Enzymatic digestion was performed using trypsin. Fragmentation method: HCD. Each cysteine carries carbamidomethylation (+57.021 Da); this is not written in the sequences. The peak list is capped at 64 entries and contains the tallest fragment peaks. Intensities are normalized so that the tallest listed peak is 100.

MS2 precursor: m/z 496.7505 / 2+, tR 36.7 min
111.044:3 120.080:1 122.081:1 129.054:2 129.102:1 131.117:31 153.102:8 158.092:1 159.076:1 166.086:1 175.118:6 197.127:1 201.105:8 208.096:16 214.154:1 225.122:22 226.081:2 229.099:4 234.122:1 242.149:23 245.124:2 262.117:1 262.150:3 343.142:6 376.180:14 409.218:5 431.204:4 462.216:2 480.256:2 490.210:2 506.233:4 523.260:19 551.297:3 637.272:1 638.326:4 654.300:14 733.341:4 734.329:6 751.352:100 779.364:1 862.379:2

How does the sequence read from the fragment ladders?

With a charge of 2+, the precursor at m/z 496.7505 amounts to 991.486 Da as a neutral molecule.

y-ion ladder, read starting at the C-terminus, from H2O plus a proton (19.018):
y1 175.118: +156.100 = R
y2 262.150: +87.032 = S
y3 409.218: +147.068 = F
y4 523.260: +114.042 = N
y5 654.300: +131.040 = M
y6 751.352: +97.052 = P
Interval from the last y ion to the full peptide (MH+): 241.14 = possibly L/I + Q (order not shown)

Together the steps give [241.14 Da]PMNFSR, with each open stretch written as its mass.

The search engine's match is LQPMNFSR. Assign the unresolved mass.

LQ weighs 241.143, for the gap of 241.14.
Its calculated mass is 991.491 Da, and the precursor gives 991.486.

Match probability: 99%
Fragment annotation: imm. F = 120.080, y1-NH3 = 158.092, y1 = 175.118, internal PM-CO = 201.105, a2 = 214.154, b2-NH3 = 225.122, internal PM = 229.099, internal NF-CO = 234.122, b2 = 242.149, y2-NH3 = 245.124, internal NF = 262.117, y2 = 262.150, internal PMN = 343.142, y6²⁺ = 376.180, y3 = 409.218, y7-H2O²⁺ = 431.204, internal PMNF = 490.210, y4-NH3 = 506.233, y4 = 523.260, y5-NH3 = 637.272, y5 = 654.300, y6-H2O = 733.341, y6-NH3 = 734.329, y6 = 751.352, y7-NH3 = 862.379